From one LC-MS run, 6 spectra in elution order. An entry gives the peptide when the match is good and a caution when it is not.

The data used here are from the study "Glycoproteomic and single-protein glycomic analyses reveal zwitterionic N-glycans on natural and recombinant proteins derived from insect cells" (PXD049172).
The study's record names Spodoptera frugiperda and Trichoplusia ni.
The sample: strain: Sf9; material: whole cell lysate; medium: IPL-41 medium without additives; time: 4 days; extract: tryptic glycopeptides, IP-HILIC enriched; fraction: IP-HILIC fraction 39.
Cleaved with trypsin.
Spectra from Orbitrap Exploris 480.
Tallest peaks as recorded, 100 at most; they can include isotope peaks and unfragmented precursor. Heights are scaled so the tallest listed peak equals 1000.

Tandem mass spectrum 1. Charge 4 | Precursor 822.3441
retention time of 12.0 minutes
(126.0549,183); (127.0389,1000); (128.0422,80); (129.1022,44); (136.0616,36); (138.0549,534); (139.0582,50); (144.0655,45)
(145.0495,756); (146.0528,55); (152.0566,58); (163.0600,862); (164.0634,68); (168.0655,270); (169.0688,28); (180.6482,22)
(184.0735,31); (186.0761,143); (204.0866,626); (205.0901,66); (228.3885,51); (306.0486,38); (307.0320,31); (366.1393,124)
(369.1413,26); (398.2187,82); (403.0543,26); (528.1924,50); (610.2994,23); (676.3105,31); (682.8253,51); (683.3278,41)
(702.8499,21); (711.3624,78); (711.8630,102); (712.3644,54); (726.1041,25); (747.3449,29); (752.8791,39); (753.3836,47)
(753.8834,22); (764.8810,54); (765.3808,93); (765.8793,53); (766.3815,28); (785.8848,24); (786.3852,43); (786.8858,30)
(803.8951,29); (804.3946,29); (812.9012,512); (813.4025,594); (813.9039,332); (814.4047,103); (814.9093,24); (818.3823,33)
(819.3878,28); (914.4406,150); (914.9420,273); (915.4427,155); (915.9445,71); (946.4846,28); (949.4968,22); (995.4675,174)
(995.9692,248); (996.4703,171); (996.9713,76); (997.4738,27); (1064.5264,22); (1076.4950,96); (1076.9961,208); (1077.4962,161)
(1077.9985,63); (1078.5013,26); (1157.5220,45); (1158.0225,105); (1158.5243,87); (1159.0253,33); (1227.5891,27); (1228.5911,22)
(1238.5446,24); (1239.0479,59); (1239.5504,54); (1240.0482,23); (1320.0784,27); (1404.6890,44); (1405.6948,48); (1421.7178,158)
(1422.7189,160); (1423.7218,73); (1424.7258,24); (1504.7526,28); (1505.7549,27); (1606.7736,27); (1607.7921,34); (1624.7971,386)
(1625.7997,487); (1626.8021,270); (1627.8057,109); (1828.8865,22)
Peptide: LFHYDAAKN[Glycan:HexNAc2Hex9]QSK (highly likely)
Measured neutral mass: 3285.347 Da
What each peak is: b_3 (398.22); b_5 (676.31); b_6 (747.34); b_7 (818.38); b_8 (946.48); y_1-18 (129.10); HexNAc fragment (138.05); HexNAc fragment (144.07); HexNAc-2H2O (168.07); HexNAc-H2O (186.08); HexNAc (204.09); HexHexNAc (366.14); Hex2HexNAc (528.19); Y0^2+ (711.36); Y1^2+ (812.90); Y2^2+ (914.44); Y3^2+ (995.47); Y4^2+ (1076.50); Y5^2+ (1157.52); Y0 (1421.72); Y1 (1624.80); HexNAc fragment iso1 (139.06); HexNAc-2H2O iso1 (169.07); HexNAc iso1 (205.09); Y0^2+ iso1 (711.86); Y0^2+ iso2 (712.36); Y1^2+ iso1 (813.40); Y1^2+ iso2 (813.90); Y1^2+ iso3 (814.40); b_7 iso1 (819.39); Y2^2+ iso1 (914.94); Y2^2+ iso2 (915.44); Y2^2+ iso3 (915.94); Y3^2+ iso1 (995.97); Y3^2+ iso2 (996.47); Y3^2+ iso3 (996.97); Y4^2+ iso1 (1077.00); Y4^2+ iso2 (1077.50); Y4^2+ iso3 (1078.00); Y5^2+ iso1 (1158.02); Y5^2+ iso2 (1158.52); Y5^2+ iso3 (1159.03); Y0 iso1 (1422.72); Y0 iso2 (1423.72); Y0 iso3 (1424.73); Y1 iso1 (1625.80); Y1 iso2 (1626.80); Y1 iso3 (1627.81)

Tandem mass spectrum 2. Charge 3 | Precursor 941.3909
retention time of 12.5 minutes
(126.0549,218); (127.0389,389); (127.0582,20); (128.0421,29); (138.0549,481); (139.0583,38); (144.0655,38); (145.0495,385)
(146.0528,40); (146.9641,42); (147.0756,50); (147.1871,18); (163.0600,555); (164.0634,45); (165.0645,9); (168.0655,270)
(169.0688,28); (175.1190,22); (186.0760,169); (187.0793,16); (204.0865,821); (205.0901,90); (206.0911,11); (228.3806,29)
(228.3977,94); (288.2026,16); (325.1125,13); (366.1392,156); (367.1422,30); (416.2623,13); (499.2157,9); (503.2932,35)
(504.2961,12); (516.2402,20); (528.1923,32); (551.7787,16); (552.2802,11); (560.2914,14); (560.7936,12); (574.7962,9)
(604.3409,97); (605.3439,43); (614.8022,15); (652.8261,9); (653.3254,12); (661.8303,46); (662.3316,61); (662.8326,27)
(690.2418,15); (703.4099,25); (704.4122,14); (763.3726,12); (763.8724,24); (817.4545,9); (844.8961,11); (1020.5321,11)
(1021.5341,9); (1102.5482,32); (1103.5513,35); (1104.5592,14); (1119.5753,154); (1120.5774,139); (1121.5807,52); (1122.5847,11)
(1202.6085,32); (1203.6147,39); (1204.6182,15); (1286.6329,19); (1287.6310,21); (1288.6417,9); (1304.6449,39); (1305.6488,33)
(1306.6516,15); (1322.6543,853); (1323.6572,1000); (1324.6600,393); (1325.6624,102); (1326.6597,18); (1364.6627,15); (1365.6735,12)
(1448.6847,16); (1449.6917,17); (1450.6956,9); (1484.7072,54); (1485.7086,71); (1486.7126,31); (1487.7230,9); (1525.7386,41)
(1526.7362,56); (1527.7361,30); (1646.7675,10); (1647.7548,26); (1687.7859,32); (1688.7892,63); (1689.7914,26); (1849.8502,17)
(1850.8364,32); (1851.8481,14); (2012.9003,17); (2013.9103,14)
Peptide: SSQN[Glycan:HexNAc2Hex8]VTSQLR (highly likely)
Measured neutral mass: 2821.151 Da
What each peak is: y_1 (175.12); y_2 (288.20); y_3 (416.26); y_4 (503.29); y_5 (604.34); y_6 (703.41); b_5 (516.24); a_2 (147.08); HexNAc fragment (138.05); HexNAc fragment (144.07); HexNAc-2H2O (168.07); HexNAc-H2O (186.08); HexNAc (204.09); HexHexNAc (366.14); Hex2HexNAc (528.19); Y0^2+ (560.29); Y1^2+ (661.83); Y2^2+ (763.37); Y0 (1119.58); Y1 (1322.65); Y2 (1525.74); Y3 (1687.79); Y4 (1849.85); HexNAc fragment iso1 (139.06); HexNAc-2H2O iso1 (169.07); HexNAc-H2O iso1 (187.08); HexNAc iso1 (205.09); HexNAc iso2 (206.09); HexHexNAc iso1 (367.14); y_4 iso1 (504.30); Y0^2+ iso1 (560.79); y_5 iso1 (605.34); Y1^2+ iso1 (662.33); Y1^2+ iso2 (662.83); y_6 iso1 (704.41); Y0 iso1 (1120.58); Y0 iso2 (1121.58); Y0 iso3 (1122.58); Y1 iso1 (1323.66); Y1 iso2 (1324.66); Y1 iso3 (1325.66); Y2 iso1 (1526.74); Y2 iso2 (1527.74); Y3 iso1 (1688.79); Y3 iso2 (1689.79)

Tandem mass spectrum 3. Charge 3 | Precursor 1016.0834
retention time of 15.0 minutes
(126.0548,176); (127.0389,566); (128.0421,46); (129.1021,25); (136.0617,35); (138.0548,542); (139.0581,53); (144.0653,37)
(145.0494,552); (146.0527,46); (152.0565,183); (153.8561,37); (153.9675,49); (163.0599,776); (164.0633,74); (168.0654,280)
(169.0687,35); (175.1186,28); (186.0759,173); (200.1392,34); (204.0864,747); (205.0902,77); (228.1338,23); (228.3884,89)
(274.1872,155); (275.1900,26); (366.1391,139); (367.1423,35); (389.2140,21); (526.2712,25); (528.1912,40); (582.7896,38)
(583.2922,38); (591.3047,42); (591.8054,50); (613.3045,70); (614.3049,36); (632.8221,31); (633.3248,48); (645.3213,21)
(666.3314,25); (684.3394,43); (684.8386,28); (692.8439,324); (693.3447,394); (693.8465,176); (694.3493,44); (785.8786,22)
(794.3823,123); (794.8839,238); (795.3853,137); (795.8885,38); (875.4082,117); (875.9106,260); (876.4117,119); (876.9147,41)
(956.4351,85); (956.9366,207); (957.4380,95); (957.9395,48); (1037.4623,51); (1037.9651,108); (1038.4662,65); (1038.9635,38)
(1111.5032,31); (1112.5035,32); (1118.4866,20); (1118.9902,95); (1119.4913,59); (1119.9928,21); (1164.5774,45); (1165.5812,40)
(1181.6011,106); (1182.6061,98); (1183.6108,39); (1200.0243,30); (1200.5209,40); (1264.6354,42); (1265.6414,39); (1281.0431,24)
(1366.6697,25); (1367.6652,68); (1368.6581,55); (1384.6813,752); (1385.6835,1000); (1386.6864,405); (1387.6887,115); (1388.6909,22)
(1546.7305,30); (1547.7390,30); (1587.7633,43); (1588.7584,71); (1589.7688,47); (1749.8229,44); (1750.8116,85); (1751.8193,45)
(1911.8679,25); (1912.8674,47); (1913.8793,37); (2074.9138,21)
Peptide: NLNN[Glycan:HexNAc2Hex9]ISHDVR (highly likely)
Measured neutral mass: 3045.228 Da
What each peak is: y_1 (175.12); y_2 (274.19); y_3 (389.21); y_4 (526.27); y_5 (613.30); b_2 (228.13); a_2 (200.14); HexNAc fragment (138.05); HexNAc fragment (144.07); HexNAc-2H2O (168.07); HexNAc-H2O (186.08); HexNAc (204.09); HexHexNAc (366.14); Hex2HexNAc (528.19); Y0^2+ (591.30); Y1^2+ (692.84); Y2^2+ (794.38); Y3^2+ (875.41); Y4^2+ (956.44); Y5^2+ (1037.46); Y0 (1181.60); Y1 (1384.68); Y2 (1587.76); Y3 (1749.82); Y4 (1911.87); HexNAc fragment iso1 (139.06); HexNAc-2H2O iso1 (169.07); HexNAc iso1 (205.09); y_2 iso1 (275.19); HexHexNAc iso1 (367.14); Y0^2+ iso1 (591.81); y_5 iso1 (614.30); Y1^2+ iso1 (693.34); Y1^2+ iso2 (693.85); Y1^2+ iso3 (694.35); Y5^2+ iso1 (1037.97); Y5^2+ iso2 (1038.47); Y5^2+ iso3 (1038.96); Y0 iso1 (1182.61); Y0 iso2 (1183.61); Y1 iso1 (1385.68); Y1 iso2 (1386.69); Y1 iso3 (1387.69); Y2 iso1 (1588.76); Y2 iso2 (1589.77); Y3 iso1 (1750.81); Y3 iso2 (1751.82); Y4 iso1 (1912.87); Y4 iso2 (1913.88)

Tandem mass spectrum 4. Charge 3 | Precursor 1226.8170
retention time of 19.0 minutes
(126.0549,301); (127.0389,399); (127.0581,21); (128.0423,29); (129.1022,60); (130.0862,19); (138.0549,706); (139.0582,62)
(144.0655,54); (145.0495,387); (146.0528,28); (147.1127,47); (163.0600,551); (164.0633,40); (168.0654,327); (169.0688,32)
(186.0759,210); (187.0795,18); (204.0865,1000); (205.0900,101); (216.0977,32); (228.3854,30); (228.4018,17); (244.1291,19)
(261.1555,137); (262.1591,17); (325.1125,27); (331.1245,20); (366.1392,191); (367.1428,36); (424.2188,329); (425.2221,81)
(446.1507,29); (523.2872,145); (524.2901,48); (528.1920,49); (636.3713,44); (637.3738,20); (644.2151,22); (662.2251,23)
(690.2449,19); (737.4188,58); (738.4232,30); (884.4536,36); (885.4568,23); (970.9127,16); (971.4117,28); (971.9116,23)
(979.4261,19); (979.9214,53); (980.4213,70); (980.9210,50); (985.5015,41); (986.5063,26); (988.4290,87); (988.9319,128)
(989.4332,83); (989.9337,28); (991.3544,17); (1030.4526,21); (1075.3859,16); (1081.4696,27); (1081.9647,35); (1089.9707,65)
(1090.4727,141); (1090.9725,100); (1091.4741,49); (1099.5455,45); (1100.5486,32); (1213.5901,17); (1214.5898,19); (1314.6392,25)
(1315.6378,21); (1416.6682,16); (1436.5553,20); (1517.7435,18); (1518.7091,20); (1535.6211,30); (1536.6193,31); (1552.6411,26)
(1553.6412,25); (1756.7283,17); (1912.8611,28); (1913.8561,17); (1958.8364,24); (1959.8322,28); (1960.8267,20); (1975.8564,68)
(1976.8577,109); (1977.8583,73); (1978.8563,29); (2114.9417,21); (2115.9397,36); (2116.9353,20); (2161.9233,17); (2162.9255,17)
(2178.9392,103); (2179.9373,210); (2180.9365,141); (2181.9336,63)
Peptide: TNDDSETN[Glycan:HexNAc2Hex8]NTM[Oxidation]TLVYNK (highly likely)
Measured neutral mass: 3677.429 Da
What each peak is: y_1 (147.11); y_2 (261.16); y_3 (424.22); y_4 (523.29); y_5 (636.37); y_6 (737.42); y_7 (884.45); y_8 (985.50); y_9 (1099.55); y_10 (1213.59); y_11 (1314.64); b_2 (216.10); b_3 (331.12); b_4 (446.15); b_6 (662.23); b_9 (991.35); b_14 (1552.64); y_1-18 (129.10); y_1-17 (130.09); y_2-17 (244.13); b_6-18 (644.22); b_10-17 (1075.39); b_13-17 (1436.56); b_14-17 (1535.62); HexNAc fragment (138.05); HexNAc fragment (144.07); HexNAc-2H2O (168.07); HexNAc-H2O (186.08); HexNAc (204.09); HexHexNAc (366.14); Hex2HexNAc (528.19); Y0^2+ (988.43); Y1^2+ (1089.97); Y0 (1975.86); Y1 (2178.94); HexNAc fragment iso1 (139.06); HexNAc-2H2O iso1 (169.07); HexNAc-H2O iso1 (187.08); HexNAc iso1 (205.09); y_2 iso1 (262.16); HexHexNAc iso1 (367.14); y_3 iso1 (425.22); y_4 iso1 (524.29); y_5 iso1 (637.37); y_6 iso1 (738.42); y_7 iso1 (885.46); y_8 iso1 (986.51); Y0^2+ iso1 (988.93); Y0^2+ iso2 (989.43); Y0^2+ iso3 (989.93); Y1^2+ iso1 (1090.47); Y1^2+ iso2 (1090.97); Y1^2+ iso3 (1091.47); y_9 iso1 (1100.55); y_10 iso1 (1214.59); y_11 iso1 (1315.64); b_14-17 iso1 (1536.62); b_14 iso1 (1553.64); Y0 iso1 (1976.86); Y0 iso2 (1977.86); Y0 iso3 (1978.86); Y1 iso1 (2179.94); Y1 iso2 (2180.94); Y1 iso3 (2181.93)

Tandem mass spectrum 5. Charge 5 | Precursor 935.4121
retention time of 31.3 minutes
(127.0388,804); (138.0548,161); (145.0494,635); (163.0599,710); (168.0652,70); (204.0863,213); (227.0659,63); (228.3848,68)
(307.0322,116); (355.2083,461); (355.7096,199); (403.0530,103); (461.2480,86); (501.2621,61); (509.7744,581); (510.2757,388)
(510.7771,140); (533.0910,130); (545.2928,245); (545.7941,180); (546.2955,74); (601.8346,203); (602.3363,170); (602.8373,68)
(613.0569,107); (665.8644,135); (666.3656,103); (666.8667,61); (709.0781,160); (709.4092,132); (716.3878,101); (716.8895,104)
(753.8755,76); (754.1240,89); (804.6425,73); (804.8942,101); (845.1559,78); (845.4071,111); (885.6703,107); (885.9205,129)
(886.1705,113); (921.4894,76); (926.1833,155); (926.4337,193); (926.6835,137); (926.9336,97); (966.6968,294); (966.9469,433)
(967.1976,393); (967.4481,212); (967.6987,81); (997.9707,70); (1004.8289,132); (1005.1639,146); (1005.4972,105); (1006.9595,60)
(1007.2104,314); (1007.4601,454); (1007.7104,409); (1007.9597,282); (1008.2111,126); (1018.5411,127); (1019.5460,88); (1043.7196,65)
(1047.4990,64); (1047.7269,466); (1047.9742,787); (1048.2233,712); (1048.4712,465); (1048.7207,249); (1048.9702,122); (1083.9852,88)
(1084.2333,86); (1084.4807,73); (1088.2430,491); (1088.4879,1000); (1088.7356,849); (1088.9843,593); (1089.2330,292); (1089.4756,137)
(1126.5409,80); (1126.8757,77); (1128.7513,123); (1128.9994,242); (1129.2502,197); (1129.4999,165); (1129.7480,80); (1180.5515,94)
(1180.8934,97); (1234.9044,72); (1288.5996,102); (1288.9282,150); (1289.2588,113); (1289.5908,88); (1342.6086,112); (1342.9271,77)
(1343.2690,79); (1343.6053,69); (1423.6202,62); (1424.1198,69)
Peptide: not identified
Measured neutral mass: 4672.024 Da

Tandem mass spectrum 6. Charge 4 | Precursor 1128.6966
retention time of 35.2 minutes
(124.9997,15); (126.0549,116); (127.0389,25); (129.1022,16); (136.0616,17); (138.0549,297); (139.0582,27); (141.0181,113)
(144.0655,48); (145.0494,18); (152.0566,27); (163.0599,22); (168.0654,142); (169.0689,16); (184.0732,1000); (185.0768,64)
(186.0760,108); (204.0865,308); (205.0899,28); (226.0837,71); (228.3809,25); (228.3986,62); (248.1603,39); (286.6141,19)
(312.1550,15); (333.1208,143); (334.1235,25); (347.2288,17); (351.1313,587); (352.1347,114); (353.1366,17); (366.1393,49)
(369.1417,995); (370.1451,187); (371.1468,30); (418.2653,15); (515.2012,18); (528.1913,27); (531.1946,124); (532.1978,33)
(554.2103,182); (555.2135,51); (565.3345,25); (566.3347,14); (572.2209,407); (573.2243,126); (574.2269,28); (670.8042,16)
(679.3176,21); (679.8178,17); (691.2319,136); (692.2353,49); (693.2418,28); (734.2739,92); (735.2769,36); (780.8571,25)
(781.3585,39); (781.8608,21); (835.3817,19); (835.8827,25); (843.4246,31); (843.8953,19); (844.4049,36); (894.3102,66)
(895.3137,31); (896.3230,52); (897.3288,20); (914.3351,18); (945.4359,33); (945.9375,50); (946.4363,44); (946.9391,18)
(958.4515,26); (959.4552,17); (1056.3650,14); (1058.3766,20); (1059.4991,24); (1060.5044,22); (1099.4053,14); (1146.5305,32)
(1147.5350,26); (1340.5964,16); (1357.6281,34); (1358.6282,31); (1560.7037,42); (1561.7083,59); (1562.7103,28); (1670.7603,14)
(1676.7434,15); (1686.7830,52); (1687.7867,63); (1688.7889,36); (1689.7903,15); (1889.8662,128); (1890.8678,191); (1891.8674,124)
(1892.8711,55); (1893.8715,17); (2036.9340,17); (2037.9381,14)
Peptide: LTDPNSTDYDFAVTK carrying about 2823 Da of N-glycan of unsettled composition, taking the precursor as the M+2 isotope peak (highly likely)
Measured neutral mass: 4510.757 Da
What each peak is: y_2 (248.16); y_3 (347.23); y_4 (418.27); y_5 (565.33); y_7 (843.42); y_8 (958.45); y_9 (1059.50); y_10 (1146.53); y_12 (1357.63); y_12^2+ (679.32); y_1-18 (129.10); y_12-17 (1340.60); y_12-17^2+ (670.80); b_3-18 (312.16); HexNAc fragment (138.05); HexNAc fragment (144.07); HexNAc-2H2O (168.07); HexNAc-H2O (186.08); HexNAc (204.09); HexHexNAc (366.14); Hex2HexNAc (528.19); Y0^2+ (843.90); Y1^2+ (945.44); Y0 (1686.78); Y1 (1889.87); HexNAc fragment iso1 (139.06); HexNAc-2H2O iso1 (169.07); HexNAc iso1 (205.09); y_5 iso1 (566.33); y_12^2+ iso1 (679.82); Y1^2+ iso1 (945.94); Y1^2+ iso2 (946.44); Y1^2+ iso3 (946.94); y_8 iso1 (959.46); y_9 iso1 (1060.50); y_10 iso1 (1147.54); y_12 iso1 (1358.63); Y0 iso1 (1687.79); Y0 iso2 (1688.79); Y0 iso3 (1689.79); Y1 iso1 (1890.87); Y1 iso2 (1891.87); Y1 iso3 (1892.87)